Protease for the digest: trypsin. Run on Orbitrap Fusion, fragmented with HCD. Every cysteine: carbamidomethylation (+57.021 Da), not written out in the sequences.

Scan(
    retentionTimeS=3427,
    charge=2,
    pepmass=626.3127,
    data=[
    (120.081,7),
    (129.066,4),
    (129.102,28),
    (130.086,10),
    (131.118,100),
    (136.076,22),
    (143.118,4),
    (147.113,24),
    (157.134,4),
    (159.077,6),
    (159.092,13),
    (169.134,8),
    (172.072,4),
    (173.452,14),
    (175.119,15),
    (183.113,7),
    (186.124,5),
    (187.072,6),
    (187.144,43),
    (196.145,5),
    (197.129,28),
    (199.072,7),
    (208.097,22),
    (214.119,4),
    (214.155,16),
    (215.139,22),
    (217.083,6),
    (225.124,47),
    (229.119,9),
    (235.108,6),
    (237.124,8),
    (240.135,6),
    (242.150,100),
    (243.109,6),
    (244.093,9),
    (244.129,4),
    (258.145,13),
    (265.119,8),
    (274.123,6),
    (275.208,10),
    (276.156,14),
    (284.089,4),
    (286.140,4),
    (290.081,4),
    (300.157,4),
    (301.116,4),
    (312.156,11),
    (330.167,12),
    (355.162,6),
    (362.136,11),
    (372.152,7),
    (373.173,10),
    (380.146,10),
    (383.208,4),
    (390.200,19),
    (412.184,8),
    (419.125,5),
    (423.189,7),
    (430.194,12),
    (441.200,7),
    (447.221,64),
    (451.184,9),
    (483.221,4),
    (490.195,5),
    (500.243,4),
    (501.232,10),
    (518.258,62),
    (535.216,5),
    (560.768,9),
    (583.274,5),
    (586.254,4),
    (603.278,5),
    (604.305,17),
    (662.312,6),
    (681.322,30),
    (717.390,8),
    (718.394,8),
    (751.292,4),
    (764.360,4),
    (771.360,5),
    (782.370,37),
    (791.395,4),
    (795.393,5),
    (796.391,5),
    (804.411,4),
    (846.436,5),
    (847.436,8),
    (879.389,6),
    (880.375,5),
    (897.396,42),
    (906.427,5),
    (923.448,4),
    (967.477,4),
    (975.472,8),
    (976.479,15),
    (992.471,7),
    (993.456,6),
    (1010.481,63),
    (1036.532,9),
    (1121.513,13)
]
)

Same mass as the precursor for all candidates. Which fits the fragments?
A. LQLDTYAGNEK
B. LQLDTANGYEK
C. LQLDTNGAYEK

(A)
In terms of matched b and y ions, the counts are 11 for A, 8 for B and 8 for C.

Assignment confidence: secure, 99%
Peak annotations: b2+ = 242.150, y4+ = 447.221, y9+ = 1010.481, y5+ = 518.258, b2-NH3+ = 225.124, y8+ = 897.396, y7+ = 782.370, y6+ = 681.322, y1-H2O+ = 129.102, y1+ = 147.113, imm(Y) = 136.076, y3+ = 390.200, a2+ = 214.155, b9+ = 976.479, y2+ = 276.156, y10-NH3+ = 1121.513, y2-H2O+ = 258.145, int LDT = 330.167, y4-NH3+ = 430.194, int LDT-H2O = 312.156, int DTY-H2O = 362.136, int DTY = 380.146, y3-NH3+ = 373.173, y5-NH3+ = 501.232, y1-NH3+ = 130.086, int LD = 229.119, y10-H2O++ = 560.768, int NE = 244.093, int DTYA = 451.184, int TY = 265.119, int TY-CO = 237.124, y9-H2O+ = 992.471, int AGNE = 372.152, int DT-H2O = 199.072, int YA = 235.108, int AGN = 243.109, y8-H2O+ = 879.389, y9-NH3+ = 993.456, int DT = 217.083, y8-NH3+ = 880.375, int GNE = 301.116, y7-H2O+ = 764.360, int AG = 129.066, y5-H2O+ = 500.243, int GN = 172.072